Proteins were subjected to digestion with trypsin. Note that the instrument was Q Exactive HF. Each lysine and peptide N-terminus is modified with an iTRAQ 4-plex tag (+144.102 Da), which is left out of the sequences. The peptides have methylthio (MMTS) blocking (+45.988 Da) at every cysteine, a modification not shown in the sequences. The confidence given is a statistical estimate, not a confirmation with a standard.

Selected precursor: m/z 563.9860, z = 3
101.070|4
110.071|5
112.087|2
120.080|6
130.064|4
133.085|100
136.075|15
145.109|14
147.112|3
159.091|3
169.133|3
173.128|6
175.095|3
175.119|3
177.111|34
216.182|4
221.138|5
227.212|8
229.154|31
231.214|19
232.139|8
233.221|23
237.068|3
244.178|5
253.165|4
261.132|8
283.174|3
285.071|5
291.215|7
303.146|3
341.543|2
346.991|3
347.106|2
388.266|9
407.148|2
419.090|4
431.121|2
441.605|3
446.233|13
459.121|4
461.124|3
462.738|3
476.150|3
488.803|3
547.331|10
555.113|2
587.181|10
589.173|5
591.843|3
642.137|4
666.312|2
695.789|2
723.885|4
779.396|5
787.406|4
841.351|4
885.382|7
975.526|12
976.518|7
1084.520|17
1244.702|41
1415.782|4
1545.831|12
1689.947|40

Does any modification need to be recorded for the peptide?
No reportable modification.

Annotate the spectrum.
175.119 y1 +R, 232.139 y2 +G, 666.312 y6, 779.396 y7 +L, 975.526 y9 +PV, 1244.702 y11 +IR, 723.885 y13++ +SD, 244.178 b1 +V, 446.233 b3 +SD, 591.843 b10++, 216.182 a1, 112.087 R-NH3 immonium, 120.080 F immonium, 145.109 intact tag

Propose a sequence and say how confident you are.
VSDIRPVLASFEGR 99%

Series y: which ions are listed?
y1, y2, y6, y7, y9, y11 and y13.